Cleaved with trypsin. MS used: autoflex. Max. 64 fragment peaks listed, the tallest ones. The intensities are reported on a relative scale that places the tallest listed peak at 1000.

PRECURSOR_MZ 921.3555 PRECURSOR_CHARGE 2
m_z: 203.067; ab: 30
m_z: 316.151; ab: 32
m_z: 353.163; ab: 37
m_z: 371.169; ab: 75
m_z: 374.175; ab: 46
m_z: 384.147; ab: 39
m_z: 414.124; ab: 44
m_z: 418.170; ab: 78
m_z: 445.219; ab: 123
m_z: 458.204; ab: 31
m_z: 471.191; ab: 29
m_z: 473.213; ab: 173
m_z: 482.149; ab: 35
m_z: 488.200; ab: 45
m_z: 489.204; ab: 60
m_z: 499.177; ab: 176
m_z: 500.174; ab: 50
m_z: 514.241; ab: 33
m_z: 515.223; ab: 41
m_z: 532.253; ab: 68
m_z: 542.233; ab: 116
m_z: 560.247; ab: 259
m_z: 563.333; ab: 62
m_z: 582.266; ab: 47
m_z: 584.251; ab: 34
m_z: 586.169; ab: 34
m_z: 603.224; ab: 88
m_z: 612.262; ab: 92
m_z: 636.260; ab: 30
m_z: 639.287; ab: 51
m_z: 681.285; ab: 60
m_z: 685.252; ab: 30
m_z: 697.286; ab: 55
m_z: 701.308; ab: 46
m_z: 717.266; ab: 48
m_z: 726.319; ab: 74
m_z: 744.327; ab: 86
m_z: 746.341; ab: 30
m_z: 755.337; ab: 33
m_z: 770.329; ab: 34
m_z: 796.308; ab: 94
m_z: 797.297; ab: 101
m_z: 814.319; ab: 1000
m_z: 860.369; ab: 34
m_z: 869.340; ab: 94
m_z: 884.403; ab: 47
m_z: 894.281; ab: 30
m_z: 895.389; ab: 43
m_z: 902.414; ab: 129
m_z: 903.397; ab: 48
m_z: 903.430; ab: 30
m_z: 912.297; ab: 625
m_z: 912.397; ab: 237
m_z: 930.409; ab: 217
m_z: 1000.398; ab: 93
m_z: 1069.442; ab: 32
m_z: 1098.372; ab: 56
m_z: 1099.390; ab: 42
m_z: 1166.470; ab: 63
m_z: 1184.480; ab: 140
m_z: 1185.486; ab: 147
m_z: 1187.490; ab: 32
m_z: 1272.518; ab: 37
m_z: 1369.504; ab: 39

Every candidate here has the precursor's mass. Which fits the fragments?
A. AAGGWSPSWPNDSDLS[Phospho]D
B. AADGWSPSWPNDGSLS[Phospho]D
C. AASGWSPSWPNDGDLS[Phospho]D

AASGWSPSWPNDGDLS[Phospho]D, labeled C. Number of matched b and y ions: 1 for A, 1 for B and 9 for C.

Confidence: 99%
Identified fragments: y2-H3PO4 (203.067), y3-H3PO4 (316.151), int(WSP) (371.169), int(PNDG) (384.147), y3 (414.124), int(SGWS) (418.170), a5 (445.219), int(WSPS) (458.204), b5 (473.213), y5-H3PO4 (488.200), int(PNDGD) (499.177), a6 (532.253), b6-H2O (542.233), b6 (560.247), int(PSWPN) (582.266), y5 (586.169), y6-H3PO4 (603.224), int(PNDGDL) (612.262), b7-H2O (639.287), y7-H3PO4 (717.266), b8-H2O (726.319), b8 (744.327), y8-H3PO4 (814.319), y8-H2O (894.281), a9 (902.414), y8 (912.297), b9-H2O (912.397), b9 (930.409), y9-H3PO4 (1000.398), y9 (1098.372), y11-H3PO4 (1184.480), y11-H3PO4 M+1 (1185.486), y12 (1369.504)